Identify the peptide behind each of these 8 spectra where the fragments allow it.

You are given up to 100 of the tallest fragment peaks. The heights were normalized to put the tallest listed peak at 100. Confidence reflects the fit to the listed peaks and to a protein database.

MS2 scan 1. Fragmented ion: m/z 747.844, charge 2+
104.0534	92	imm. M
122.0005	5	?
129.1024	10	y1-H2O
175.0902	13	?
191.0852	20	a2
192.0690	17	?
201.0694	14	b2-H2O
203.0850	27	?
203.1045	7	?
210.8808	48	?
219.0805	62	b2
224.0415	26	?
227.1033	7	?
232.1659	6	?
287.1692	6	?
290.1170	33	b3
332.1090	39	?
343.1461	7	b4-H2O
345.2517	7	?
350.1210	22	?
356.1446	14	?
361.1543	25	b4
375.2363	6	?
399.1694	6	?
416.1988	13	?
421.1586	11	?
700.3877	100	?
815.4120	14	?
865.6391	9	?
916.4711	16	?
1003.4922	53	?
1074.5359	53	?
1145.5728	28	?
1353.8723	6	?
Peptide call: M[Oxidation]AAADPGELESIM[Oxidation]K, 0.60

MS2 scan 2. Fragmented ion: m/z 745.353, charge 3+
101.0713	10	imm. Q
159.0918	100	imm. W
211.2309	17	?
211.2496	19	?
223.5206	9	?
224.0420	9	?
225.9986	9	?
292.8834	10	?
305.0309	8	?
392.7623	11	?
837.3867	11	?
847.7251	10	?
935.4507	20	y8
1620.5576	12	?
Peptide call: M[Oxidation]PGGVSTPEQWLVMDDLSQK, 0.55

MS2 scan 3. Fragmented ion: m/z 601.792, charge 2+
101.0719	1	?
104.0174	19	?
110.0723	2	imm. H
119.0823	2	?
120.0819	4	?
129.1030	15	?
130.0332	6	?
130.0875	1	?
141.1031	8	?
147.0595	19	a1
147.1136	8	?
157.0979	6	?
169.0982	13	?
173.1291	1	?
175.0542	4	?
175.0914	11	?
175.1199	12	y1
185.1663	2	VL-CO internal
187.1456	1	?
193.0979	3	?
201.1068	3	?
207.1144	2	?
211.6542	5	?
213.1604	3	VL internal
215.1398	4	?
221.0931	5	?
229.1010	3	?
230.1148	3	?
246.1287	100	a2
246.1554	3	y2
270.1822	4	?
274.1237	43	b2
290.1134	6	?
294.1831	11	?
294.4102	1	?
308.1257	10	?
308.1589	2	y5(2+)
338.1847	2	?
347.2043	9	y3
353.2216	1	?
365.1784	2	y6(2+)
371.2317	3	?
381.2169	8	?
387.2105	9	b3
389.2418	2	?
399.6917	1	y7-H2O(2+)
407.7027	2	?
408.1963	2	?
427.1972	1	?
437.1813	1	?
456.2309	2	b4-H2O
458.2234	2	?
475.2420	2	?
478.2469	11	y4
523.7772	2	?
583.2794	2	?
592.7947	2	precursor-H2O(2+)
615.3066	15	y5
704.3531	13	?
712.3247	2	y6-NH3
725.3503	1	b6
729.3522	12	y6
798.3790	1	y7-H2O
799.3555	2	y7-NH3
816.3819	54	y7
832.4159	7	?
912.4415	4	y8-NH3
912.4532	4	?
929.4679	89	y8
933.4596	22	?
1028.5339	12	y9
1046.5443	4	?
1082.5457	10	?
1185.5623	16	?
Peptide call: C[+71.0371]VLSNHMTAR, 0.90
Protein's organism: Bacillus subtilis

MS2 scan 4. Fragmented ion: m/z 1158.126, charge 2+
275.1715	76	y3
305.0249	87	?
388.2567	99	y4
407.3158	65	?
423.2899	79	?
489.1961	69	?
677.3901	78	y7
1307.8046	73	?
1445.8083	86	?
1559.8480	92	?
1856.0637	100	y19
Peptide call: IGGTMPTVLNAANEVAVAAFLAGK, 0.60

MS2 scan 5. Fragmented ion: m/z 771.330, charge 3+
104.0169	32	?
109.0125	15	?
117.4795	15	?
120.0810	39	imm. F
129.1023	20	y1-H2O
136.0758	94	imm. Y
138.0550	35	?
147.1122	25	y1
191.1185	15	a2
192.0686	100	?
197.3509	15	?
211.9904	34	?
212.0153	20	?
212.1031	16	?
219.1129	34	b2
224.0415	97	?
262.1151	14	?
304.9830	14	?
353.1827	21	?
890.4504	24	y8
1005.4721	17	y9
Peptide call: FALM[Oxidation]NMDGM[Oxidation]TYDELDLSGEK, 0.20; or FALM[Oxidation]NM[Oxidation]DGMTYDELDLSGEK, 0.20; or FALMNM[Oxidation]DGM[Oxidation]TYDELDLSGEK, 0.15
The site of the modification is ambiguous.

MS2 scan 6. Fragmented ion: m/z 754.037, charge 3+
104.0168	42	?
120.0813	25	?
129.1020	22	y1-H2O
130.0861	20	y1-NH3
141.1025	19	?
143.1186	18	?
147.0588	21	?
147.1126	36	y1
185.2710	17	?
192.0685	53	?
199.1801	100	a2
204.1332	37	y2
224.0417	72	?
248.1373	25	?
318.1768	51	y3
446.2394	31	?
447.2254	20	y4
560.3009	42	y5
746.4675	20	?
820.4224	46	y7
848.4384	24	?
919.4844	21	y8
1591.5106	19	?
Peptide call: LLGGGGPNIDC[+71.0371]DASVLM[+15.9949]LENGK, 0.90
Protein's organism: Bacillus subtilis

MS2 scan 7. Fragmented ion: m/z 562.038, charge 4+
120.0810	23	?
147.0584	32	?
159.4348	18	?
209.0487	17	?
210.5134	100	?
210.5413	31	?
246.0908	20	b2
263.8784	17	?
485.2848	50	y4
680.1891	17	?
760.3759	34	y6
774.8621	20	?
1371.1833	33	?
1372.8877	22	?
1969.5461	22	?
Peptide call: MNSVDLTADLQALLTC[+71.0371]PNVR, 0.60

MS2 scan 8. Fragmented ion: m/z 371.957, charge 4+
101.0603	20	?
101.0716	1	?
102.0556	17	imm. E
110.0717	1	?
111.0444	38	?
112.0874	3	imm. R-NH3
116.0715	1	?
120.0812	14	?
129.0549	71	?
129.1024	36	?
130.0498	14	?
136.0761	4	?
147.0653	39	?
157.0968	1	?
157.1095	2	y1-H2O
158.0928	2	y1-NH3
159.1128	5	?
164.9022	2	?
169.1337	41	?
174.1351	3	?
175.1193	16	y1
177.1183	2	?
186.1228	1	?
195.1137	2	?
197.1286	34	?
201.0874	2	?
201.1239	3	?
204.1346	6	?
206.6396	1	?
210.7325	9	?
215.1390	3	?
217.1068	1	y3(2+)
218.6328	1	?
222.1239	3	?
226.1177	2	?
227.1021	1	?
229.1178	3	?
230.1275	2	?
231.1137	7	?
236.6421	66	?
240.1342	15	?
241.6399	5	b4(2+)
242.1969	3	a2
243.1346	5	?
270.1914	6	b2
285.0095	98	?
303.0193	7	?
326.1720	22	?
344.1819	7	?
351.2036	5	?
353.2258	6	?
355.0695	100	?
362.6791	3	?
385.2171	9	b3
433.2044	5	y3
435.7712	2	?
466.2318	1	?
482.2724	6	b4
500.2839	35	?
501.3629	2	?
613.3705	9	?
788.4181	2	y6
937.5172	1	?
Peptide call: RIDPSKLELEER, 0.90
Protein's organism: Bacillus subtilis
Stretches of unproven order: R1-I2, S5-K6, L7-L9

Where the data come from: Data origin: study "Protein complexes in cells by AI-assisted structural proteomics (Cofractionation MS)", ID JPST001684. The sample originates from Bacillus subtilis subsp. subtilis str. 168. The peptides result from digestion with trypsin. Data acquired on Q Exactive.